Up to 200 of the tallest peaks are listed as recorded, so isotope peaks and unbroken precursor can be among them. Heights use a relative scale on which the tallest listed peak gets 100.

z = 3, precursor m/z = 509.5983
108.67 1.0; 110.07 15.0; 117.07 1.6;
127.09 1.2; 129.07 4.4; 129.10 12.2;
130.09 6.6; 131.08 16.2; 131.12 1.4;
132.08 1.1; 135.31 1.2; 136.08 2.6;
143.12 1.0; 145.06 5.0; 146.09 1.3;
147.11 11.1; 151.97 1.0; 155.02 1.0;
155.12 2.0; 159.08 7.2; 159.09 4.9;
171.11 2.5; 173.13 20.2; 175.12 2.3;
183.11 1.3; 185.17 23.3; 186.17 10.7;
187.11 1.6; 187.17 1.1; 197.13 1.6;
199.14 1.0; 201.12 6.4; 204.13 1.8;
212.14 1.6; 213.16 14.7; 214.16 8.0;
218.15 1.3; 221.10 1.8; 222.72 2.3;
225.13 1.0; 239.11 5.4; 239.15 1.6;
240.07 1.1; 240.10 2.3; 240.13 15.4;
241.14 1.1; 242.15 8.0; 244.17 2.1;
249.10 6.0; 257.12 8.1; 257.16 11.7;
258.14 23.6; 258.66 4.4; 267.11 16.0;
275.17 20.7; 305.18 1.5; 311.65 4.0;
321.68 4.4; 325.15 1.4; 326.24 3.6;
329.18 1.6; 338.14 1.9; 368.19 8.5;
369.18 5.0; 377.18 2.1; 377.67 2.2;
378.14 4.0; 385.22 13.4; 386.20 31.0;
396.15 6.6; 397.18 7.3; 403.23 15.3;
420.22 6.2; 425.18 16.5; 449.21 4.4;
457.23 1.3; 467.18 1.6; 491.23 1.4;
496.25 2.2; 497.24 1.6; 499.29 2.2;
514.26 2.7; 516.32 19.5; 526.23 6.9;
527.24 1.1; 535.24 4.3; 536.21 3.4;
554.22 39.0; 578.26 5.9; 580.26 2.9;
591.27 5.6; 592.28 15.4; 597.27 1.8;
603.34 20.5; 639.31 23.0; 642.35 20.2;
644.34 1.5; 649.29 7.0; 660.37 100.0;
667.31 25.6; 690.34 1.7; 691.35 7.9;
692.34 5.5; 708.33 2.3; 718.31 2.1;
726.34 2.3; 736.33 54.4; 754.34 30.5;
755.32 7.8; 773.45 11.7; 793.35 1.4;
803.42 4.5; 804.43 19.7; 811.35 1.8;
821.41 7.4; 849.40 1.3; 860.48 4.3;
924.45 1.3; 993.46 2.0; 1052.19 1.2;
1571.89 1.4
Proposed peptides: {"SAEHELSLGSLQQK": "99%"}
Molecular formula: C64H107N19O24
Calculated mass: 1525.7736 Da
Precursor error: -0.4 ppm
Share of listed intensity explained: 72%
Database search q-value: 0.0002
Source protein: PRO11 (pro11, A0A8S8ZGG8)
Organism: Sordaria macrospora
Matched peaks: 147.11 [y1], 275.17 [y2], 403.23 [y3], 516.32 [y4], 258.66 [y4++], 603.34 [y5], 660.37 [y6], 773.45 [y7], 860.48 [y8], 159.08 [b2], 425.18 [b4], 554.22 [b5], 667.31 [b6], 754.34 [b7], 377.67 [b7++], 924.45 [b9], 129.10 [y1-H2O], 130.09 [y1-NH3], 257.16 [y2-H2O], 258.14 [y2-NH3], 385.22 [y3-H2O], 386.20 [y3-NH3], 499.29 [y4-NH3], 642.35 [y6-H2O], 321.68 [y6-H2O++], 536.21 [b5-H2O], 649.29 [b6-H2O], 325.15 [b6-H2O++], 736.33 [b7-H2O], 993.46 [b10-H2O], 497.24 [b10-H2O++], 131.08 [a2], 397.18 [a4], 526.23 [a5], 639.31 [a6], 726.34 [a7], 117.07 [int(GS-CO)], 143.12 [int(LG-CO)], 145.06 [int(GS)], 171.11 [int(LG)], 173.13 [int(LS-CO)], 183.11 [int(LS-H2O)], 201.12 [int(LS)], 239.11 [int(EH-CO)], 242.15 [int(LQ)], 249.10 [int(EH-H2O)], 257.12 [int(QQ)], 267.11 [int(EH)], 329.18 [int(SLQ)], 378.14 [int(EHE-H2O)], 396.15 [int(EHE)], 110.07 [Imm-H]

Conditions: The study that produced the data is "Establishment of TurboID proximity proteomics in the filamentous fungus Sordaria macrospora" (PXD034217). The sample was obtained from Sordaria macrospora. The enzyme used for digestion was trypsin. Spectra from Q Exactive HF. These are deconvoluted peaks, so an ion of higher charge, the precursor included, can appear at its 1+ m/z.